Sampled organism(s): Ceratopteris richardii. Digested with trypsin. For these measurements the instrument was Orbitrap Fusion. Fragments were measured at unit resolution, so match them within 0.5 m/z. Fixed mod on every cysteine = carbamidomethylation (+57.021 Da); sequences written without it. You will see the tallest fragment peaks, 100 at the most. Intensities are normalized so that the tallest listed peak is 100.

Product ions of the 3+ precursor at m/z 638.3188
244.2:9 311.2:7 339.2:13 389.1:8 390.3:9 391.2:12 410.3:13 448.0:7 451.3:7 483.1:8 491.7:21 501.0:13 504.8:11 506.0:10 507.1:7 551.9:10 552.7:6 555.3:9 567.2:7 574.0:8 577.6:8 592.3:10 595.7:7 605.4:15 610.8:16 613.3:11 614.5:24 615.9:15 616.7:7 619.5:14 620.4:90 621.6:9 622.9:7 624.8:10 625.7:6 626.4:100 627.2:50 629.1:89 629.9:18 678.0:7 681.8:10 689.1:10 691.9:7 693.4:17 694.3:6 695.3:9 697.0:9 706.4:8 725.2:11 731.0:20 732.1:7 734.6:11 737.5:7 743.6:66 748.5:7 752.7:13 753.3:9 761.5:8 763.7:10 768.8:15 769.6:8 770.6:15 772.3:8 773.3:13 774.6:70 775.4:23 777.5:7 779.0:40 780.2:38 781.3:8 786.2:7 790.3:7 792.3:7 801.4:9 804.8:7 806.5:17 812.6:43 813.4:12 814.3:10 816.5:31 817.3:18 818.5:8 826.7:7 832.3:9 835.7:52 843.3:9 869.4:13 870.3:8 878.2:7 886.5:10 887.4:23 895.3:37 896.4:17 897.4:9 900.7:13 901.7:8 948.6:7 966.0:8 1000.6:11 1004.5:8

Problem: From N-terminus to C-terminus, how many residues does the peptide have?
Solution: 18 residues long.

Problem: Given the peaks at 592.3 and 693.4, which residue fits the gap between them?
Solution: Here the gap is 101.1, a match for threonine (T) with its residue mass of 101.0.

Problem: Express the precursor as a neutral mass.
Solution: First m/z − 1.00728, then × 3: 1911.935 Da.

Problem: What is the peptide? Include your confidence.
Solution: ENIAPHAATIDSTNSFPK [confident]

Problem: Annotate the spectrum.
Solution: 626.4 [y12^2], 743.6 [y14^2], 835.7 [y16^2 or b16^2], 779.0 [y15^2], 895.3 [y8], 896.4 [y8+i], 693.4 [y6], 610.8 [b12^2], 339.2 [b3-18], 391.2 [y3], 504.8 [y9^2], 592.3 [y5], 555.3 [y10^2], 244.2 [y2], 567.2 [b11^2], 694.3 [y6+i]

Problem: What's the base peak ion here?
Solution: m/z 626.4, ion y12^2, the last 12 residues (AATIDSTNSFPK), charge 2+.

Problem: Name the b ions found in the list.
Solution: b11 and b12.

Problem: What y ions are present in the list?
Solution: y2, y3, y5, y6, y8, y9, y10, y12, y14 and y15.